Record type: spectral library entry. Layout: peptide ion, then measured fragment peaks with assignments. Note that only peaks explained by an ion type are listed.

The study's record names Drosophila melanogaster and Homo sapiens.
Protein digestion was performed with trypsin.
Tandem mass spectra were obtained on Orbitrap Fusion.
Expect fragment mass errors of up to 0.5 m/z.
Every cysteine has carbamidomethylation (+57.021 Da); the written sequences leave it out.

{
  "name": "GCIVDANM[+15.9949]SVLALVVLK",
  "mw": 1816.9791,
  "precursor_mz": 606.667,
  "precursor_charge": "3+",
  "data": {"942.4": [14.71, "y9 iso1"],"941.4": [30.81, "y9"],"877.2": [18.37, "b8"],"854.4": [18.54, "y8"],"756.3": [46.91, "y7 iso1"],"755.3": [94.08, "y7"],"730.2": [15.78, "b7"],"643.2": [20.21, "y6 iso1"],"642.2": [49.96, "y6"],"616.1": [21.13, "b6"],"600.7": [15.43, "parent-H2O³⁺"],"571.3": [38.55, "y5"],"545.0": [14.12, "y10²⁺ or b5"],"458.2": [19.07, "y4"],"430.1": [34.45, "b4"],"359.2": [27.96, "y3"],"331.1": [33.54, "b3"],"303.1": [25.44, "a3"],"260.1": [29.83, "y2"],"218.0": [100.00, "b2"],"190.1": [15.17, "a2"],"147.1": [26.24, "y1"],"129.1": [36.48, "y1-H2O"]}
}
Confidence in the match: 0.99

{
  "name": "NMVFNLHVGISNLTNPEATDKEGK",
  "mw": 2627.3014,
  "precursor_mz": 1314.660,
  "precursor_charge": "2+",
  "data": {"1213.0": [20.67, "b22²⁺"],"1097.5": [19.51, "a10"],"1088.3": [17.88, "y10"],"1012.4": [37.84, "b9"],"974.4": [58.64, "y9"],"956.2": [35.11, "b8 iso1"],"955.3": [100.00, "b8"],"938.3": [31.84, "b8-NH3"],"857.2": [22.34, "b7 iso1"],"856.3": [79.15, "b7"],"749.2": [20.31, "y7 iso1"],"748.2": [41.99, "y7"],"720.2": [23.28, "b6 iso1"],"719.2": [39.11, "b6"],"677.1": [22.14, "y6"],"606.3": [30.86, "b5"],"588.1": [18.82, "b5-H2O"],"576.3": [20.30, "y5"],"462.0": [16.61, "y4 iso1"],"461.1": [41.16, "y4"],"443.2": [22.29, "y4-H2O"],"345.0": [67.48, "b3"],"315.0": [16.25, "y3-H2O"],"246.0": [18.85, "b2"]}
}
Confidence in the match: 0.99